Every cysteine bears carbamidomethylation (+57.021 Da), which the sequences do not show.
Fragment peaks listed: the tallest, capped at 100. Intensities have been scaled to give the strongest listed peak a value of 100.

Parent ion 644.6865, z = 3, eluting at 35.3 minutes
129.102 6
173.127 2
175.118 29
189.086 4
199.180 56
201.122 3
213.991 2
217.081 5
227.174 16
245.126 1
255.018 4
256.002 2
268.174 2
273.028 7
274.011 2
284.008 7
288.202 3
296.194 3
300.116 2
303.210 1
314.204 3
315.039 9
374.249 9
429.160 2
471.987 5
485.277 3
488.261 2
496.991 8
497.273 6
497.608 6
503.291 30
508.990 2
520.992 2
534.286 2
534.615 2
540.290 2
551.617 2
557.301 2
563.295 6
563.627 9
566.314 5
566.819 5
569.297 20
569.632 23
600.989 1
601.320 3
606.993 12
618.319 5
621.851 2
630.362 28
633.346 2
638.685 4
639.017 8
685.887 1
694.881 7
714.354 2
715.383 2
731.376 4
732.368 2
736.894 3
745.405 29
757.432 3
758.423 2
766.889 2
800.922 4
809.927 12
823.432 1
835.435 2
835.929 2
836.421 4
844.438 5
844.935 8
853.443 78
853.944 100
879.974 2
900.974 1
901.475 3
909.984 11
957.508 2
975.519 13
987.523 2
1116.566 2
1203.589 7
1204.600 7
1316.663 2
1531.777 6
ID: LLSETEKRPFIDEAKR - 0.99
Formula: C85H142N24O27
Intensity explained: 78%
Bond coverage: 13 of 15
From protein: Transcription factor SOX-2 (SOX2, P48431)
Location: 81-96
Residues the ladder does not order: P9-I11
Ions assigned: 173.127 is internal LS-CO, 175.118 is y1, 189.086 is internal SE-CO, 199.180 is a2, 201.122 is internal LS, 217.081 is internal SE, 227.174 is b2, 245.126 is internal PF, 296.194 is b3-H2O, 303.210 is y2, 314.204 is b3, 374.249 is y3, 485.277 is y4-H2O, 488.261 is y8(2+), 503.291 is y4, 540.290 is y13(3+), 566.314 is y9(2+), 566.819 is y9(2+) isotope, 569.297 is y14(3+), 569.632 is y14(3+) isotope, 606.993 is y15(3+), 618.319 is y5, 621.851 is y10-NH3(2+), 630.362 is y10(2+), 638.685 is parent-H2O(3+), 639.017 is parent-NH3(3+), 694.881 is y11(2+), 715.383 is b12(2+), 736.894 is y12-NH3(2+), 745.405 is y12(2+), 800.922 is y13-H2O(2+), 809.927 is y13(2+), 844.438 is y14-H2O(2+), 844.935 is y14-NH3(2+), 853.443 is y14(2+), 853.944 is y14(2+) isotope, 900.974 is y15-H2O(2+), 901.475 is y15-NH3(2+), 909.984 is y15(2+), 957.508 is y8-H2O, 975.519 is y8

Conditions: Derived from Homo sapiens. The digest was prepared with trypsin. The experiment used HCD for fragmentation.